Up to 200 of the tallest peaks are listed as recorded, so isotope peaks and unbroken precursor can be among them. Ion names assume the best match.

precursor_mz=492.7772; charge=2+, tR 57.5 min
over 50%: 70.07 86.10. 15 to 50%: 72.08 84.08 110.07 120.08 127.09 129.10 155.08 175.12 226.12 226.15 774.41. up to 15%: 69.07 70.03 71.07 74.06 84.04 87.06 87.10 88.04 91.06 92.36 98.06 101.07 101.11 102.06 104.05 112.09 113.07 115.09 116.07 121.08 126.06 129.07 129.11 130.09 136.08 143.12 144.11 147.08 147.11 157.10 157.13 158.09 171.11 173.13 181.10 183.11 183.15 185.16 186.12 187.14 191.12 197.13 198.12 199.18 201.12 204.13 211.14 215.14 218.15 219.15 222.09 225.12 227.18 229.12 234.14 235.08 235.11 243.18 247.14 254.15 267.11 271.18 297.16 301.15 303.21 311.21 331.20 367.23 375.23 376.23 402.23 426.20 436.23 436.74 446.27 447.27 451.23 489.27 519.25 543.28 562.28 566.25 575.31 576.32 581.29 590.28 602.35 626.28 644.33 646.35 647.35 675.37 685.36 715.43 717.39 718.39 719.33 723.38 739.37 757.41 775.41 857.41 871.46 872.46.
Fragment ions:
- y1, 175.12
- y3, 375.23
- y4, 446.27
- y5, 575.31
- y6, 646.35
- y7, 717.39
- y8, 774.41
- y9, 871.46
- y9++, 436.23
- b2, 211.14
- y1-NH3, 158.09
- y2-NH3, 271.18
- a2, 183.15
- int(PGA), 226.12
- int(PGAA), 297.16
- int(PGAAE), 426.20
- imm. P, 70.07
- imm. E-H2O, 84.04
- imm. L/I, 86.10
- imm. E, 102.06
- imm. R-NH3, 112.09
- imm. R, 129.11
- imm. P isotope, 71.07
- imm. L/I isotope, 87.10
- y3 isotope, 376.23
- y9++ isotope, 436.74
- y4 isotope, 447.27
- y5 isotope, 576.32
- y6 isotope, 647.35
- y7 isotope, 718.39
- y8 isotope, 775.41
- y9 isotope, 872.46
Proposed peptide: IPGAAEASIR
Posterior probability: 99%
Lower-ranked matches: n/a
Chemical formula: C42H73N13O14 | Mass error: -0.1 ppm | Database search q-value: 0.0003 | Order not shown by the fragments: S8-I9

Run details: Organism(s): Glycine max. Sample conditions: material: leaf; setting: growth chamber, vermiculite; time: 28 days after planting. Proteins were cut into peptides with trypsin. What were the spectra measured on? Q Exactive HF.